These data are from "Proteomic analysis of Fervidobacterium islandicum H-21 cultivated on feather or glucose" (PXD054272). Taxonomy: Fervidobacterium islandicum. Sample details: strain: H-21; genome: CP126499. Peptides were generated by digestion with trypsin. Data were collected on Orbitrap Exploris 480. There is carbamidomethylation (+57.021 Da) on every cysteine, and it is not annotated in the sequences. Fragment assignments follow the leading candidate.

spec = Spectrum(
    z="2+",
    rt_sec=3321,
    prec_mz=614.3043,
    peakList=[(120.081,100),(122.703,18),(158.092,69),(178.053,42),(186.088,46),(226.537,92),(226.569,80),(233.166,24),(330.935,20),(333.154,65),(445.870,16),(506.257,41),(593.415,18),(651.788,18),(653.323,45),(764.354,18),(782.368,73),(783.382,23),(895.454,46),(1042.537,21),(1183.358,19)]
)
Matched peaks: {"506.257": "y5", "653.323": "y6 +F", "782.368": "y7 +E", "895.454": "y8 +I", "1042.537": "y9 +F", "186.088": "b2 +NA", "333.154": "b3 +F", "764.354": "y7-H2O", "158.092": "a2", "120.081": "Imm-F"}
Candidate: NAFIEFTGNSK, 0.99
Modified residues: none | Monoisotopic mass: 1226.5932 Da | Source protein: ABC transporter substrate-binding protein (NA23_10125, A0AAI8CM95) | Position in protein: 176-186 | Taxon: Fervidobacterium islandicum | Observed mass: 1226.594 Da | Order taken from the database: N1-A2, T7-K11